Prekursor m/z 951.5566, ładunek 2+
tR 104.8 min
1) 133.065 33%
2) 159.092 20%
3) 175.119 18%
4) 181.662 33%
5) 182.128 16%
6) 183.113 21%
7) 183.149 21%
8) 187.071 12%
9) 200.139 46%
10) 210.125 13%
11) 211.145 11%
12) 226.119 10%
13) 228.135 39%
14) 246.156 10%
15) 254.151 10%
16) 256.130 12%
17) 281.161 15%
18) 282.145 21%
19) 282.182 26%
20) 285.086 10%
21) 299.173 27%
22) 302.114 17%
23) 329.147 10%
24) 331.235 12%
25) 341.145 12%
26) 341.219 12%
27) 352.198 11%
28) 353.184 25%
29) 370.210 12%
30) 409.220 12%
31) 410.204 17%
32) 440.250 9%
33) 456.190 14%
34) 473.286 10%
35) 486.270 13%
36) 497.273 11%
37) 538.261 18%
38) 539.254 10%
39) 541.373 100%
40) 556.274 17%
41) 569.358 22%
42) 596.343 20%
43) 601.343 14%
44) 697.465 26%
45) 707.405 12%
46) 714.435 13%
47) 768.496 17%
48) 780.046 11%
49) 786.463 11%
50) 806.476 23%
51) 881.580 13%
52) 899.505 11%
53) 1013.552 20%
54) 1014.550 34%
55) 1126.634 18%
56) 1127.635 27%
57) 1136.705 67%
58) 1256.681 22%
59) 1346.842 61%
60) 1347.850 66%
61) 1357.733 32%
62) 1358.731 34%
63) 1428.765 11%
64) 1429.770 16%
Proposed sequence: QVAAGEPLPSALAGVPLALK (confident, 99%)
Mods: none
Formula: C87H148N22O25
Explained intensity: 56%
Bonds covered: 10 of 19
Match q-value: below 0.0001
From protein: Glutamyl-tRNA(Gln) amidotransferase subunit A (gatA, P9WQA1)
Organism: Mycobacterium tuberculosis
Observed mass: 1901.099 Da
Stretches of unproven order: Q1-V2, G5-E6, P7-L8, P9-A11, G14-V15, P16-L17, A18-K20
Marked peaks: 183.149 [internal-PL-CO], 187.071 [internal-GE], 200.139 [a2], 210.125 [b2-H2O], 211.145 [internal-PL], 228.135 [b2], 254.151 [internal-GVP], 256.130 [internal-PSA], 281.161 [b3-H2O], 282.145 [b3-NH3], 282.182 [internal-PLA], 299.173 [b3], 329.147 [internal-AAGE], 331.235 [y3], 341.219 [internal-LAGV], 352.198 [b4-H2O], 353.184 [b4-NH3], 370.210 [b4], 409.220 [b5-H2O], 410.204 [b5-NH3], 440.250 [internal-PSALA], 497.273 [internal-PSALAG], 538.261 [b6-H2O], 541.373 [y5], 556.274 [b6], 697.465 [y7], 768.496 [y8], 881.580 [y9], 1136.705 [y12], 1346.842 [y14], 1347.850 [y14+i]
Looks chimeric with: WDATATELNNALQNLAR/2 at m/z 950.98, with 175.119 [y1], 246.156 [y2], 302.114 [b2], 473.286 [y4], 601.343 [y5], 899.505 [y8], 1013.552 [y9], 1126.634 [y10]

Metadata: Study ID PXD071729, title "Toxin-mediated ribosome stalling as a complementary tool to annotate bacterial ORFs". Origin (species): Mycobacterium tuberculosis H37Rv. The digesting enzyme was trypsin. The peptides were measured on Orbitrap Eclipse.